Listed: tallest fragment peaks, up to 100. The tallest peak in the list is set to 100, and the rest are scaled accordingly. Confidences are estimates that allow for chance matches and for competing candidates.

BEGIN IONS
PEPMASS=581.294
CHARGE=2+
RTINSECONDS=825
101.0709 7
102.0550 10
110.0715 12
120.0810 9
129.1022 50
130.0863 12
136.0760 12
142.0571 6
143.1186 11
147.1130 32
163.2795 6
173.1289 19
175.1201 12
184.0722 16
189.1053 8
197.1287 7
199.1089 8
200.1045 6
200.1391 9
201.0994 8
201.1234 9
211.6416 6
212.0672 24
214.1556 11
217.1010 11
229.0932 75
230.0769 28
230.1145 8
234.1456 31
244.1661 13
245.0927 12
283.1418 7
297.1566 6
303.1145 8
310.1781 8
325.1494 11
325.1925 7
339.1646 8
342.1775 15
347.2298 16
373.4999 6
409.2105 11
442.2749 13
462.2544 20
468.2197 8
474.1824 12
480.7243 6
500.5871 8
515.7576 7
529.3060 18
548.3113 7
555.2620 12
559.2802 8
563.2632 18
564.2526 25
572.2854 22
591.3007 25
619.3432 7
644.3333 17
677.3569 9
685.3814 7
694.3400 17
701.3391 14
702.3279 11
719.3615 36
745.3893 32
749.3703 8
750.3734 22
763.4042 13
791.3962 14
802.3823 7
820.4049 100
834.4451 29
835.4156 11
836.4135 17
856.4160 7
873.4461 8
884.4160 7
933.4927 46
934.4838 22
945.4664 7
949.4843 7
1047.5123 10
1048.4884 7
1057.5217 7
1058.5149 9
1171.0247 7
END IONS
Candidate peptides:
  NNLTQEDISK (0.99)
PTMs: none
Molecular formula: C47H80N14O20
Calculated monoisotopic mass: 1160.5673 Da
Share of listed intensity explained: 44%
Cleavages seen: 8 of 9
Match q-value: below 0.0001
Protein's organism: Cellulophaga lytica
Order taken from the database: none
What each peak is:
m/z 101.0709: Imm-Q
m/z 102.0550: Imm-E
m/z 129.1022: y1-H2O
m/z 130.0863: y1-NH3
m/z 147.1130: y1
m/z 201.0994: a2
m/z 212.0672: b2-NH3
m/z 229.0932: b2
m/z 234.1456: y2
m/z 325.1494: b3-NH3
m/z 342.1775: b3
m/z 347.2298: y3
m/z 462.2544: y4
m/z 474.1824: int TQED
m/z 515.7576: y9-NH3++
m/z 572.2854: prec-H2O++
m/z 591.3007: y5
m/z 701.3391: y6-H2O
m/z 702.3279: y6-NH3
m/z 719.3615: y6
m/z 820.4049: y7
m/z 933.4927: y8

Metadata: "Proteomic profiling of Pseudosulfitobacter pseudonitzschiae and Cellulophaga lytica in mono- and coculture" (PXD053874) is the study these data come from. Species listed for the study: Cellulophaga lytica and Pseudosulfitobacter pseudonitzschiae. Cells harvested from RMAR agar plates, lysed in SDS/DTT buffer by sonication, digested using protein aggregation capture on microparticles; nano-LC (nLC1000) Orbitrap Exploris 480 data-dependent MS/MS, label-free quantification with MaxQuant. Sample details: material: cells from agar colonies; medium: RMAR agar (1.2% agar). Digestion protease: trypsin. The instrument was Orbitrap Exploris 480, and the fragmentation method was HCD.